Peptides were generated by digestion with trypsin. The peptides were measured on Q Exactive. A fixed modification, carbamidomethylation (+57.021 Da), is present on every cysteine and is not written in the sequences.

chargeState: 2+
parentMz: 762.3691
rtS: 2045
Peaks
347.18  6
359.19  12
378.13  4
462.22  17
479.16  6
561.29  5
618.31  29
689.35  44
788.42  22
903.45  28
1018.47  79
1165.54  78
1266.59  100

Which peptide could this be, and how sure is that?
TGVTFDDVAGVDEAK
Est. probability: 99%

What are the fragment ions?
462.22 y4, 561.29 y5, 618.31 y6, 689.35 y7, 788.42 y8, 903.45 y9, 1018.47 y10, 1165.54 y11, 1266.59 y12, 359.19 b4, 378.13 internal FDD

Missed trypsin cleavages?
None were missed.

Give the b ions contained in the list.
b4.

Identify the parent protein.
ATP-dependent zinc metalloprotease FTSH 2, chloroplastic (FTSH2, O80860), residues 222 to 236; the same sequence is also encoded elsewhere (other genes: 5).